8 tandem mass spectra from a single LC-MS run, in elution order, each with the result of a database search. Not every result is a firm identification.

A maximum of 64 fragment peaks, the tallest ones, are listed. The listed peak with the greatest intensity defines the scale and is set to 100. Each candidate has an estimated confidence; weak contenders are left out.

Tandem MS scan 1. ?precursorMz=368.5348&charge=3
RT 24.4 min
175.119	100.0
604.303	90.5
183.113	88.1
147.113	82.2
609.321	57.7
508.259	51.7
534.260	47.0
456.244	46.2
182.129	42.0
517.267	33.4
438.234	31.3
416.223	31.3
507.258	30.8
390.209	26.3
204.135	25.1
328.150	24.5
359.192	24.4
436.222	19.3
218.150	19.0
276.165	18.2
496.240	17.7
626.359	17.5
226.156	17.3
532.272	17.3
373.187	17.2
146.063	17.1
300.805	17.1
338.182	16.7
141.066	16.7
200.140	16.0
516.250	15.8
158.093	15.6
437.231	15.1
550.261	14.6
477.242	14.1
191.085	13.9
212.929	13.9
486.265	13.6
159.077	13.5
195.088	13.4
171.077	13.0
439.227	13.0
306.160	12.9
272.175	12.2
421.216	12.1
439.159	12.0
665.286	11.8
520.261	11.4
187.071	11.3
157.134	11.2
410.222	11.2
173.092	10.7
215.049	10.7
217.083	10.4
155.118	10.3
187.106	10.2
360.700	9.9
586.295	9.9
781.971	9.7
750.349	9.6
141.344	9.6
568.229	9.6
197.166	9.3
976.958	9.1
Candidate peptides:
- KPETLGSNTR with an M+1 precursor	99%
Molecular formula: C45H79N15O17
Bonds covered: 7 of 9
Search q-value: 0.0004
Annotated peaks:
175.119	100.0 y1
604.303	90.5 unassigned
183.113	88.1 unassigned
147.113	82.2 unassigned
609.321	57.7 b6-17
508.259	51.7 unassigned
534.260	47.0 y5
456.244	46.2 b4
182.129	42.0 unassigned
517.267	33.4 unassigned
438.234	31.3 b4-18
416.223	31.3 unassigned
507.258	30.8 unassigned
390.209	26.3 y3
204.135	25.1 unassigned
328.150	24.5 int. PET
359.192	24.4 int. TLGS
436.222	19.3 unassigned
218.150	19.0 unassigned
276.165	18.2 y2
496.240	17.7 unassigned
626.359	17.5 b6
226.156	17.3 b2
532.272	17.3 unassigned
373.187	17.2 y3-17
146.063	17.1 unassigned
300.805	17.1 unassigned
338.182	16.7 unassigned
141.066	16.7 unassigned
200.140	16.0 unassigned
516.250	15.8 y5-18
158.093	15.6 y1-17
437.231	15.1 unassigned
550.261	14.6 unassigned
477.242	14.1 y4
191.085	13.9 unassigned
212.929	13.9 unassigned
486.265	13.6 unassigned
159.077	13.5 unassigned
195.088	13.4 unassigned
171.077	13.0 unassigned
439.227	13.0 y8(2+)
306.160	12.9 unassigned
272.175	12.2 unassigned
421.216	12.1 unassigned
439.159	12.0 unassigned
665.286	11.8 unassigned
520.261	11.4 unassigned
187.071	11.3 unassigned
157.134	11.2 unassigned
410.222	11.2 unassigned
173.092	10.7 unassigned
215.049	10.7 unassigned
217.083	10.4 unassigned
155.118	10.3 unassigned
187.106	10.2 unassigned
360.700	9.9 unassigned
586.295	9.9 unassigned
781.971	9.7 unassigned
750.349	9.6 unassigned
141.344	9.6 unassigned
568.229	9.6 unassigned
197.166	9.3 unassigned
976.958	9.1 unassigned

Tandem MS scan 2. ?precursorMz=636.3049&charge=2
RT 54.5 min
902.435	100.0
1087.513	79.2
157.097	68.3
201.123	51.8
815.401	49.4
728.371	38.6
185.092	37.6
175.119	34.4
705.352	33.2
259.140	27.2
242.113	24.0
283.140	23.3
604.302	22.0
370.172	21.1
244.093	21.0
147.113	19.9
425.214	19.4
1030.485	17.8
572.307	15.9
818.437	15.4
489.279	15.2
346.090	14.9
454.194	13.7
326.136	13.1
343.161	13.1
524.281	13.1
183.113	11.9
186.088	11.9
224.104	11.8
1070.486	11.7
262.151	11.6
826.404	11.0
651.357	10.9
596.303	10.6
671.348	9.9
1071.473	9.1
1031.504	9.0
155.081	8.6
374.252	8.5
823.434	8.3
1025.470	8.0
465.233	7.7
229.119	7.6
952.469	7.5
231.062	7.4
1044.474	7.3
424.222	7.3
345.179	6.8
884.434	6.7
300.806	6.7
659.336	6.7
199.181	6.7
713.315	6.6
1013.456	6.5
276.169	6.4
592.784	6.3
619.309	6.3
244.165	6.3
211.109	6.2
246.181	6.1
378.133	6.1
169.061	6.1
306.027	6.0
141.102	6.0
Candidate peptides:
- SPGQSSGFVYSR	99%
Molecular formula: C55H82N16O19
Mass error: +0.8 ppm
Bonds covered: 11 of 11
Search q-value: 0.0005
From protein: Cystathionine gamma-lyase (Cth, P18757)
Cleavage: one end was not made by the enzyme
Annotated peaks:
902.435	100.0 y8
1087.513	79.2 y10
157.097	68.3 a2
201.123	51.8 unassigned
815.401	49.4 y7
728.371	38.6 y6
185.092	37.6 b2
175.119	34.4 y1
705.352	33.2 unassigned
259.140	27.2 unassigned
242.113	24.0 b3
283.140	23.3 int. PGQ
604.302	22.0 unassigned
370.172	21.1 b4
244.093	21.0 unassigned
147.113	19.9 unassigned
425.214	19.4 y3
1030.485	17.8 y9
572.307	15.9 unassigned
818.437	15.4 unassigned
489.279	15.2 unassigned
346.090	14.9 unassigned
454.194	13.7 unassigned
326.136	13.1 unassigned
343.161	13.1 unassigned
524.281	13.1 y4
183.113	11.9 unassigned
186.088	11.9 int. GQ
224.104	11.8 b3-18
1070.486	11.7 y10-17
262.151	11.6 y2
826.404	11.0 unassigned
651.357	10.9 unassigned
596.303	10.6 unassigned
671.348	9.9 y5
1071.473	9.1 unassigned
1031.504	9.0 unassigned
155.081	8.6 int. PG
374.252	8.5 unassigned
823.434	8.3 unassigned
1025.470	8.0 unassigned
465.233	7.7 unassigned
229.119	7.6 unassigned
952.469	7.5 unassigned
231.062	7.4 unassigned
1044.474	7.3 unassigned
424.222	7.3 unassigned
345.179	6.8 unassigned
884.434	6.7 unassigned
300.806	6.7 unassigned
659.336	6.7 unassigned
199.181	6.7 unassigned
713.315	6.6 unassigned
1013.456	6.5 y9-17
276.169	6.4 unassigned
592.784	6.3 y11(2+)
619.309	6.3 unassigned
244.165	6.3 unassigned
211.109	6.2 unassigned
246.181	6.1 unassigned
378.133	6.1 unassigned
169.061	6.1 unassigned
306.027	6.0 unassigned
141.102	6.0 unassigned

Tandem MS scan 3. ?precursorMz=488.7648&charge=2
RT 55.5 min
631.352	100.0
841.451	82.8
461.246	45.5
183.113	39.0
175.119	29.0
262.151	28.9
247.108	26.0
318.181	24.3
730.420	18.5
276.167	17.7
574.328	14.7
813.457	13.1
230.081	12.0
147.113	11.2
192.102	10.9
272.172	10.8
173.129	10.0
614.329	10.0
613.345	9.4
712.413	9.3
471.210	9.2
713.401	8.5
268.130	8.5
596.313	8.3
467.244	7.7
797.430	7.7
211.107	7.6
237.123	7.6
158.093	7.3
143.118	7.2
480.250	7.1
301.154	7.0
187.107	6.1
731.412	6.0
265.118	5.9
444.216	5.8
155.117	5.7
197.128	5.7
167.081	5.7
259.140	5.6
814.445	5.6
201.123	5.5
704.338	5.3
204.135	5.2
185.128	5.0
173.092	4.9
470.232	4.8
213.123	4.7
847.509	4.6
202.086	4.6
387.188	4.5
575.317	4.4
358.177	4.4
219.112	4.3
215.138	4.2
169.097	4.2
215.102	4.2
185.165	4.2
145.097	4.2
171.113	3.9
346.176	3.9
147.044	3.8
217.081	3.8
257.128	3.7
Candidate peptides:
- YT[-18.0106]VGLGQTR	90%
Molecular formula: C43H69N13O13
Mass error: +1.3 ppm
Bonds covered: 7 of 8
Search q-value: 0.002
From protein: Hydroxymethylglutaryl-CoA synthase, mitochondrial (Hmgcs2, P22791)
Annotated peaks:
631.352	100.0 y6
841.451	82.8 unassigned
461.246	45.5 y4
183.113	39.0 int. T[-18.0106]V
175.119	29.0 y1
262.151	28.9 unassigned
247.108	26.0 b2
318.181	24.3 a3
730.420	18.5 y7
276.167	17.7 y2
574.328	14.7 y5
813.457	13.1 y8
230.081	12.0 unassigned
147.113	11.2 unassigned
192.102	10.9 unassigned
272.172	10.8 unassigned
173.129	10.0 unassigned
614.329	10.0 y6-17
613.345	9.4 y6-18
712.413	9.3 y7-18
471.210	9.2 unassigned
713.401	8.5 unassigned
268.130	8.5 unassigned
596.313	8.3 unassigned
467.244	7.7 unassigned
797.430	7.7 unassigned
211.107	7.6 unassigned
237.123	7.6 unassigned
158.093	7.3 y1-17
143.118	7.2 int. GL-28
480.250	7.1 precursor-17(2+)
301.154	7.0 unassigned
187.107	6.1 unassigned
731.412	6.0 unassigned
265.118	5.9 unassigned
444.216	5.8 y4-17
155.117	5.7 int. T[-18.0106]V-28
197.128	5.7 unassigned
167.081	5.7 unassigned
259.140	5.6 y2-17
814.445	5.6 unassigned
201.123	5.5 unassigned
704.338	5.3 unassigned
204.135	5.2 unassigned
185.128	5.0 unassigned
173.092	4.9 unassigned
470.232	4.8 unassigned
213.123	4.7 unassigned
847.509	4.6 unassigned
202.086	4.6 unassigned
387.188	4.5 unassigned
575.317	4.4 unassigned
358.177	4.4 unassigned
219.112	4.3 a2
215.138	4.2 unassigned
169.097	4.2 unassigned
215.102	4.2 unassigned
185.165	4.2 unassigned
145.097	4.2 unassigned
171.113	3.9 int. GL
346.176	3.9 b3
147.044	3.8 unassigned
217.081	3.8 unassigned
257.128	3.7 unassigned

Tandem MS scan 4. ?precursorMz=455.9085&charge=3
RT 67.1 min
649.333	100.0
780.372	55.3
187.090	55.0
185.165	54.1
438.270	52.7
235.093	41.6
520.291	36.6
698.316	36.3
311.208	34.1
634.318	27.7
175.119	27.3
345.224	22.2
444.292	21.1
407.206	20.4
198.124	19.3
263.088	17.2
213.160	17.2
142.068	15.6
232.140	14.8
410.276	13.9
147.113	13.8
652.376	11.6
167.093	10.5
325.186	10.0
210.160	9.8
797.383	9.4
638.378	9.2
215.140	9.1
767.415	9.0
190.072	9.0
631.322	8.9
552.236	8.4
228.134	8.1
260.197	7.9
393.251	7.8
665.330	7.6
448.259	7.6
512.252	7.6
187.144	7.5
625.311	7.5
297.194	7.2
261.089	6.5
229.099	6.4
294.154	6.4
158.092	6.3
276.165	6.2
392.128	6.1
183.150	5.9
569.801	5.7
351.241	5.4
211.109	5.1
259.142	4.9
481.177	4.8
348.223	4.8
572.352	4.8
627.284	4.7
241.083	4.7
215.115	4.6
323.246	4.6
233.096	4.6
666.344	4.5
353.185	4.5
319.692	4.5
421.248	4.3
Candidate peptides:
- VH[+57.0215]EEIEQVIGR	25%
- [+57.0215]-VHEEIEQVIGR	15%
Annotated peaks for the first candidate:
649.333	100.0 unassigned
780.372	55.3 unassigned
187.090	55.0 unassigned
185.165	54.1 unassigned
438.270	52.7 unassigned
235.093	41.6 unassigned
520.291	36.6 unassigned
698.316	36.3 unassigned
311.208	34.1 unassigned
634.318	27.7 unassigned
175.119	27.3 y1
345.224	22.2 y3
444.292	21.1 y4
407.206	20.4 unassigned
198.124	19.3 unassigned
263.088	17.2 unassigned
213.160	17.2 unassigned
142.068	15.6 unassigned
232.140	14.8 y2
410.276	13.9 unassigned
147.113	13.8 unassigned
652.376	11.6 unassigned
167.093	10.5 unassigned
325.186	10.0 unassigned
210.160	9.8 unassigned
797.383	9.4 unassigned
638.378	9.2 unassigned
215.140	9.1 unassigned
767.415	9.0 unassigned
190.072	9.0 unassigned
631.322	8.9 unassigned
552.236	8.4 b4
228.134	8.1 unassigned
260.197	7.9 unassigned
393.251	7.8 unassigned
665.330	7.6 b5
448.259	7.6 unassigned
512.252	7.6 unassigned
187.144	7.5 unassigned
625.311	7.5 y10-17(2+)
297.194	7.2 unassigned
261.089	6.5 unassigned
229.099	6.4 unassigned
294.154	6.4 b2
158.092	6.3 y1-17
276.165	6.2 unassigned
392.128	6.1 unassigned
183.150	5.9 unassigned
569.801	5.7 unassigned
351.241	5.4 unassigned
211.109	5.1 unassigned
259.142	4.9 unassigned
481.177	4.8 unassigned
348.223	4.8 unassigned
572.352	4.8 y5
627.284	4.7 unassigned
241.083	4.7 unassigned
215.115	4.6 y2-17
323.246	4.6 unassigned
233.096	4.6 unassigned
666.344	4.5 unassigned
353.185	4.5 unassigned
319.692	4.5 unassigned
421.248	4.3 unassigned

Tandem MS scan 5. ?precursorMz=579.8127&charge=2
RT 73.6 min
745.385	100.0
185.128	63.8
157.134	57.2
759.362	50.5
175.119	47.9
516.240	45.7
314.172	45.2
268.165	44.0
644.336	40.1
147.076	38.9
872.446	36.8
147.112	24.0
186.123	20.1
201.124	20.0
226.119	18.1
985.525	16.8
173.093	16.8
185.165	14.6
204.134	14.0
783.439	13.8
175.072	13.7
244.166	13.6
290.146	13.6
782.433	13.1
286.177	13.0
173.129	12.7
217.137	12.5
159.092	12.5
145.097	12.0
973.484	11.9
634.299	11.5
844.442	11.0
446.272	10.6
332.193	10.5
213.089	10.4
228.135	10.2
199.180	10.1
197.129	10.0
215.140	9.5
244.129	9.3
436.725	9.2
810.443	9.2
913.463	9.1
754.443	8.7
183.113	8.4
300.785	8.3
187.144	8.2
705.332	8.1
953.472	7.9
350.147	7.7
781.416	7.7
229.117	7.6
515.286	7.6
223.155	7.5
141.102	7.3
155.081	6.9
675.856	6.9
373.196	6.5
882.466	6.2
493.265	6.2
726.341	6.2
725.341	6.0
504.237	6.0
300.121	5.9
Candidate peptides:
- ALEVPSDVTAR with an M+1 precursor	98%
Molecular formula: C49H84N14O18
Bonds covered: 5 of 10
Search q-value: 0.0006
From protein: Growth factor receptor-bound protein 14 (Grb14, O88900)
Annotated peaks:
745.385	100.0 y7
185.128	63.8 b2
157.134	57.2 a2
759.362	50.5 unassigned
175.119	47.9 y1
516.240	45.7 unassigned
314.172	45.2 b3
268.165	44.0 unassigned
644.336	40.1 unassigned
147.076	38.9 unassigned
872.446	36.8 unassigned
147.112	24.0 unassigned
186.123	20.1 unassigned
201.124	20.0 unassigned
226.119	18.1 unassigned
985.525	16.8 unassigned
173.093	16.8 unassigned
185.165	14.6 unassigned
204.134	14.0 unassigned
783.439	13.8 unassigned
175.072	13.7 unassigned
244.166	13.6 unassigned
290.146	13.6 unassigned
782.433	13.1 unassigned
286.177	13.0 a3
173.129	12.7 unassigned
217.137	12.5 unassigned
159.092	12.5 unassigned
145.097	12.0 unassigned
973.484	11.9 unassigned
634.299	11.5 unassigned
844.442	11.0 unassigned
446.272	10.6 y4
332.193	10.5 unassigned
213.089	10.4 unassigned
228.135	10.2 unassigned
199.180	10.1 unassigned
197.129	10.0 unassigned
215.140	9.5 unassigned
244.129	9.3 unassigned
436.725	9.2 unassigned
810.443	9.2 unassigned
913.463	9.1 unassigned
754.443	8.7 unassigned
183.113	8.4 unassigned
300.785	8.3 unassigned
187.144	8.2 unassigned
705.332	8.1 unassigned
953.472	7.9 unassigned
350.147	7.7 unassigned
781.416	7.7 unassigned
229.117	7.6 unassigned
515.286	7.6 unassigned
223.155	7.5 unassigned
141.102	7.3 unassigned
155.081	6.9 unassigned
675.856	6.9 unassigned
373.196	6.5 y7(2+)
882.466	6.2 unassigned
493.265	6.2 unassigned
726.341	6.2 unassigned
725.341	6.0 unassigned
504.237	6.0 unassigned
300.121	5.9 int. PSD

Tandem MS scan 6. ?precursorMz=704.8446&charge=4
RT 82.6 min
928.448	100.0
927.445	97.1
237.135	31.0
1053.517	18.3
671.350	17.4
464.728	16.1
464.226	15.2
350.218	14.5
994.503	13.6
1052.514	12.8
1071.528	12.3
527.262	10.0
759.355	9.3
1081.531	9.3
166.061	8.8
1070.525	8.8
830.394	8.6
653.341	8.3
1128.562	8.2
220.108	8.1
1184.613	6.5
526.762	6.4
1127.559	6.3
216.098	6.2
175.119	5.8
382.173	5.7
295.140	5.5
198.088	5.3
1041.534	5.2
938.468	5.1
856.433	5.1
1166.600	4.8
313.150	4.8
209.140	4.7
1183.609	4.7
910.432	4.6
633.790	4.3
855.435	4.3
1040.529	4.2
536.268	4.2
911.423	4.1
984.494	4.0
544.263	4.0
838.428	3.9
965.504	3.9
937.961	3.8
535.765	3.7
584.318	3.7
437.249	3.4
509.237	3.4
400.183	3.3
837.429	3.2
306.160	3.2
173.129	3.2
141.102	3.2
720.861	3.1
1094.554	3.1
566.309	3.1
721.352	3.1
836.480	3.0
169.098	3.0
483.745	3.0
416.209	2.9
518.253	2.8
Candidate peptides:
- NREELDKYW[+31.9898]SQQIEESTTVVTTK	30%
Annotated peaks:
928.448	100.0 unassigned
927.445	97.1 unassigned
237.135	31.0 unassigned
1053.517	18.3 unassigned
671.350	17.4 unassigned
464.728	16.1 unassigned
464.226	15.2 unassigned
350.218	14.5 unassigned
994.503	13.6 unassigned
1052.514	12.8 unassigned
1071.528	12.3 unassigned
527.262	10.0 unassigned
759.355	9.3 unassigned
1081.531	9.3 unassigned
166.061	8.8 unassigned
1070.525	8.8 unassigned
830.394	8.6 unassigned
653.341	8.3 unassigned
1128.562	8.2 unassigned
220.108	8.1 unassigned
1184.613	6.5 unassigned
526.762	6.4 unassigned
1127.559	6.3 unassigned
216.098	6.2 unassigned
175.119	5.8 unassigned
382.173	5.7 unassigned
295.140	5.5 unassigned
198.088	5.3 unassigned
1041.534	5.2 unassigned
938.468	5.1 unassigned
856.433	5.1 unassigned
1166.600	4.8 unassigned
313.150	4.8 b5-17(2+)
209.140	4.7 unassigned
1183.609	4.7 unassigned
910.432	4.6 unassigned
633.790	4.3 b9(2+)
855.435	4.3 unassigned
1040.529	4.2 unassigned
536.268	4.2 unassigned
911.423	4.1 unassigned
984.494	4.0 unassigned
544.263	4.0 unassigned
838.428	3.9 unassigned
965.504	3.9 y9
937.961	3.8 unassigned
535.765	3.7 unassigned
584.318	3.7 unassigned
437.249	3.4 unassigned
509.237	3.4 unassigned
400.183	3.3 unassigned
837.429	3.2 unassigned
306.160	3.2 unassigned
173.129	3.2 unassigned
141.102	3.2 unassigned
720.861	3.1 unassigned
1094.554	3.1 y10
566.309	3.1 unassigned
721.352	3.1 unassigned
836.480	3.0 y8
169.098	3.0 unassigned
483.745	3.0 unassigned
416.209	2.9 unassigned
518.253	2.8 unassigned

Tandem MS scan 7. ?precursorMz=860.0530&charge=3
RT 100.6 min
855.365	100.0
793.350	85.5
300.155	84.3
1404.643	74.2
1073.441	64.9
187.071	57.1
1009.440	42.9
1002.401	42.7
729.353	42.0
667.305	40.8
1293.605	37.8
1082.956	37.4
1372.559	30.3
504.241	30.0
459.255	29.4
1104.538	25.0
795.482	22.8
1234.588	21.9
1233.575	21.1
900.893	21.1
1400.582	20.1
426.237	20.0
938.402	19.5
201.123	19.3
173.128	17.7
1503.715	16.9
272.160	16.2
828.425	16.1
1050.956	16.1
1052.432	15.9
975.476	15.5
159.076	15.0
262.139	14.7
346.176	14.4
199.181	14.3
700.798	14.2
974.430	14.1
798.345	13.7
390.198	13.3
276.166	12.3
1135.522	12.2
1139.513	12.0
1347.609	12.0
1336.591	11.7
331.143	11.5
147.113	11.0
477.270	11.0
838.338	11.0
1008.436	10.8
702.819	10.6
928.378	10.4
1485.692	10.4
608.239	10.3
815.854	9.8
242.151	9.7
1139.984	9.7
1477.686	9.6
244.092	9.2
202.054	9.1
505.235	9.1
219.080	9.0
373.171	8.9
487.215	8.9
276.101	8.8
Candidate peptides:
- VTYLVHDFEEGGGVAM[+15.9949]GMYNQDK with an M+2 precursor	99%
Molecular formula: C112H166N28O38S2
Bonds covered: 16 of 22
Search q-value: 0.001
Annotated peaks:
855.365	100.0 y7
793.350	85.5 unassigned
300.155	84.3 unassigned
1404.643	74.2 b13
1073.441	64.9 y9
187.071	57.1 int. EG
1009.440	42.9 y9-64
1002.401	42.7 y8
729.353	42.0 unassigned
667.305	40.8 y5
1293.605	37.8 unassigned
1082.956	37.4 unassigned
1372.559	30.3 unassigned
504.241	30.0 y4
459.255	29.4 b4-18
1104.538	25.0 b9
795.482	22.8 unassigned
1234.588	21.9 b10 isotope
1233.575	21.1 b10
900.893	21.1 unassigned
1400.582	20.1 unassigned
426.237	20.0 unassigned
938.402	19.5 y8-64
201.123	19.3 b2
173.128	17.7 a2
1503.715	16.9 b14
272.160	16.2 unassigned
828.425	16.1 b7
1050.956	16.1 unassigned
1052.432	15.9 unassigned
975.476	15.5 unassigned
159.076	15.0 int. EG-28
262.139	14.7 y2
346.176	14.4 b3-18
199.181	14.3 unassigned
700.798	14.2 unassigned
974.430	14.1 unassigned
798.345	13.7 y6
390.198	13.3 y3
276.166	12.3 unassigned
1135.522	12.2 unassigned
1139.513	12.0 unassigned
1347.609	12.0 b12
1336.591	11.7 unassigned
331.143	11.5 unassigned
147.113	11.0 y1
477.270	11.0 b4
838.338	11.0 y7-17
1008.436	10.8 unassigned
702.819	10.6 b13(2+)
928.378	10.4 unassigned
1485.692	10.4 b14-18
608.239	10.3 unassigned
815.854	9.8 unassigned
242.151	9.7 unassigned
1139.984	9.7 unassigned
1477.686	9.6 unassigned
244.092	9.2 int. QD
202.054	9.1 unassigned
505.235	9.1 unassigned
219.080	9.0 int. AM[+15.9949]
373.171	8.9 y3-17
487.215	8.9 y4-17
276.101	8.8 int. AM[+15.9949]G

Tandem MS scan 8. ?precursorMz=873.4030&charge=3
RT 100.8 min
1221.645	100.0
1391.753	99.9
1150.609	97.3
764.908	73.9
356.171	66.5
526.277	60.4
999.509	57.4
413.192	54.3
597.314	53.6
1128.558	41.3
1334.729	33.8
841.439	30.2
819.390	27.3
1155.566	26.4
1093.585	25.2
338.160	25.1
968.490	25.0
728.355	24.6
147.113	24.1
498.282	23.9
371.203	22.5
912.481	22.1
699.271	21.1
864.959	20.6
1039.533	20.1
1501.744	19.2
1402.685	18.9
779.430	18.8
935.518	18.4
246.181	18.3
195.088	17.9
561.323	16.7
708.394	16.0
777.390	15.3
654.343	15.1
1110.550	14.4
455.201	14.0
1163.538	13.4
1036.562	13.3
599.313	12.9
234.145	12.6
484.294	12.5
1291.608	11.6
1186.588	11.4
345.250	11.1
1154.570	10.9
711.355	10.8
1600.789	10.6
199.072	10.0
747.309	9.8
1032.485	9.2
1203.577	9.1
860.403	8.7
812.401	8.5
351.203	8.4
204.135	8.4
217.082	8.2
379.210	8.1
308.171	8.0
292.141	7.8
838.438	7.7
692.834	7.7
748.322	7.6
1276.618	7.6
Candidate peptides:
- EDPGHYPSLTNNYESALEDLHSK with an M+2 precursor	98%
Molecular formula: C113H166N30O42
Bonds covered: 11 of 22
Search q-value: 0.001
From protein: Aldehyde oxidase 1 (Aox1, Q9Z0U5)
Annotated peaks:
1221.645	100.0 unassigned
1391.753	99.9 unassigned
1150.609	97.3 unassigned
764.908	73.9 unassigned
356.171	66.5 y6-17(2+)
526.277	60.4 unassigned
999.509	57.4 y9
413.192	54.3 unassigned
597.314	53.6 unassigned
1128.558	41.3 y10
1334.729	33.8 unassigned
841.439	30.2 y7
819.390	27.3 unassigned
1155.566	26.4 unassigned
1093.585	25.2 unassigned
338.160	25.1 unassigned
968.490	25.0 unassigned
728.355	24.6 y6
147.113	24.1 y1
498.282	23.9 unassigned
371.203	22.5 y3
912.481	22.1 y8
699.271	21.1 b6
864.959	20.6 unassigned
1039.533	20.1 unassigned
1501.744	19.2 unassigned
1402.685	18.9 unassigned
779.430	18.8 unassigned
935.518	18.4 unassigned
246.181	18.3 unassigned
195.088	17.9 unassigned
561.323	16.7 unassigned
708.394	16.0 unassigned
777.390	15.3 unassigned
654.343	15.1 unassigned
1110.550	14.4 y10-18
455.201	14.0 int. PGHY
1163.538	13.4 unassigned
1036.562	13.3 unassigned
599.313	12.9 y5
234.145	12.6 y2
484.294	12.5 unassigned
1291.608	11.6 y11
1186.588	11.4 unassigned
345.250	11.1 unassigned
1154.570	10.9 unassigned
711.355	10.8 unassigned
1600.789	10.6 unassigned
199.072	10.0 unassigned
747.309	9.8 unassigned
1032.485	9.2 y18-17(2+)
1203.577	9.1 unassigned
860.403	8.7 unassigned
812.401	8.5 unassigned
351.203	8.4 unassigned
204.135	8.4 unassigned
217.082	8.2 a2
379.210	8.1 unassigned
308.171	8.0 unassigned
292.141	7.8 int. PGH
838.438	7.7 unassigned
692.834	7.7 unassigned
748.322	7.6 unassigned
1276.618	7.6 unassigned

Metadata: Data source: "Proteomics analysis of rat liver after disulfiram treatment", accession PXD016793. Sample source (organism): Rattus norvegicus. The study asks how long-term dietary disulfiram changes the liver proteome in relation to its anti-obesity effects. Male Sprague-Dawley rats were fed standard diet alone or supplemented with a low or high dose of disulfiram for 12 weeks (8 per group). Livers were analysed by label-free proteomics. Recorded for this sample: strain: Sprague-Dawley; material: liver; treatment: disulfiram; dose: 100 mg/kg body weight; medium: standard diet; time: 12 weeks. Enzyme used for proteolysis: trypsin. Mass spectrometer: Q Exactive. Fragmentation method: HCD.